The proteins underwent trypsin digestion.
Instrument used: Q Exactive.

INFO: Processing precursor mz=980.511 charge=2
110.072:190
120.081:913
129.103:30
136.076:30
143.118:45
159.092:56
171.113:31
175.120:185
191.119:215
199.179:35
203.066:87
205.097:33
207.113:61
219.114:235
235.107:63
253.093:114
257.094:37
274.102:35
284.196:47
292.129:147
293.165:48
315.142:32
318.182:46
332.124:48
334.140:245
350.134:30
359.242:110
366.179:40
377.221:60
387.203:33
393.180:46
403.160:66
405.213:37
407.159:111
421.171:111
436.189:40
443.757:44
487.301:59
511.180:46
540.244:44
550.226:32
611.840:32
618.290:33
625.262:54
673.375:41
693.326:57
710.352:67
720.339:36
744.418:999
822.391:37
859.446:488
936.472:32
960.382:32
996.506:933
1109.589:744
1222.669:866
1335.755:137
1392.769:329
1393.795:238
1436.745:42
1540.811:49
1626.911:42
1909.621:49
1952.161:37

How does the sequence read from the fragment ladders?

The precursor has m/z 980.511 and charge 2+, which gives a neutral mass of 1959.007 Da.

y-ion ladder, read starting at the C-terminus, from H2O plus a proton (19.018):
y1 175.120: +156.102 = R
y3 359.242: +184.122 = a gap that fits A + L/I (order open)
y4 487.301: +128.059 = Q
y5 673.375: +186.074 = W
y6 744.418: +71.043 = A
y7 859.446: +115.028 = D
y8 996.506: +137.060 = H
y9 1109.589: +113.083 = L/I
y10 1222.669: +113.080 = L/I
y11 1335.755: +113.086 = L/I
y12 1392.769: +57.014 = G
Last y ion to MH+: 567.25 = a gap of unknown composition

Reading from the N-terminal end, the b series starts at a proton (1.007):
b2 219.114: +218.107 = a gap that fits A + F (order open)
b3 334.140: +115.026 = D
b4 421.171: +87.031 = S
b6 625.262: +204.091 = a gap that fits F + G (order open)

Given the precursor mass, the b ion at 421.171 and the y ion at 1392.769 break bonds that are 147.08 apart: F

These singly charged ions give only part of the sequence: {218.107}DSFGLLLHDAWQ{184.122}R. L = Leu or Ile.

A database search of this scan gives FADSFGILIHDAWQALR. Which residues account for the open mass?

Gap 218.107 -> FA (218.106)
Gap 184.122 -> AL (184.121)
The peptide's calculated mass is 1959.000 Da.

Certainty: 99%
Assigned peaks: 175.120 -> y1, 359.242 -> y3, 487.301 -> y4, 673.375 -> y5, 744.418 -> y6, 859.446 -> y7, 996.506 -> y8, 1109.589 -> y9, 1222.669 -> y10, 611.840 -> y10²⁺, 1335.755 -> y11, 1392.769 -> y12, 219.114 -> b2, 334.140 -> b3, 421.171 -> b4, 625.262 -> b6, 403.160 -> b4-H2O, 550.226 -> b5-H2O, 720.339 -> b7-H2O, 191.119 -> a2, 393.180 -> a4, 143.118 -> GI-CO internal, 171.113 -> GI internal, 203.066 -> DS internal, 205.097 -> FG internal, 207.113 -> SF-CO internal, 235.107 -> SF internal, 253.093 -> HD internal, 274.102 -> ADS internal, 284.196 -> GIL internal, 292.129 -> SFG internal, 318.182 -> FGI internal, 332.124 -> DSF-H2O internal, 350.134 -> DSF internal, 366.179 -> IHD internal, 405.213 -> SFGI internal, 407.159 -> DSFG internal, 110.072 -> imm(H), 120.081 -> imm(F), 159.092 -> imm(W)